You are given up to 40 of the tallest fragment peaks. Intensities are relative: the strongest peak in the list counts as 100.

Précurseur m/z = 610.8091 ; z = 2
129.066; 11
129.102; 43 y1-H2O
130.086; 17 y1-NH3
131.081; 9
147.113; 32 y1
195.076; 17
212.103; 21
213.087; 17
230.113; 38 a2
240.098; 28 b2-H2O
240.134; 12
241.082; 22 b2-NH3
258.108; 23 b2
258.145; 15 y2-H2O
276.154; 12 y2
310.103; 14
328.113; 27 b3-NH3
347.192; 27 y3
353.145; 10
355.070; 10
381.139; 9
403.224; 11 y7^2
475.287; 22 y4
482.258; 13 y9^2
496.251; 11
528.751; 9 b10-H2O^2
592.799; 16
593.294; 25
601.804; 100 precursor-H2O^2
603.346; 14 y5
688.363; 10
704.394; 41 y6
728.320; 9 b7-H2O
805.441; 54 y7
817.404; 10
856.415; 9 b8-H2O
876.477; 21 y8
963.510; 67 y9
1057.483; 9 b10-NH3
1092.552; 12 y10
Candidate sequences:
1. QESATTQKAEK [99%]
Modified residues: none | Elemental formula: C49H85N15O21 | Precursor error: -0.7 ppm | Cleavages seen: 10 of 10 | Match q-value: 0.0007 | Protein match: Rhodopsin (RHO, P02699) | Position in protein: 238-248 | Organism: Bos taurus | Cleavage: one end was not made by the enzyme | Order not shown by the fragments: none

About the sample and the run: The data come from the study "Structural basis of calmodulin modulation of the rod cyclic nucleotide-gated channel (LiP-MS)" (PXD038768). In terms of species, the sample is from Bos taurus. Sample conditions: material: rod outer segment membranes. Digest: trypsin. The fragmentation method was HCD, and the measurements were made on Orbitrap Exploris 480.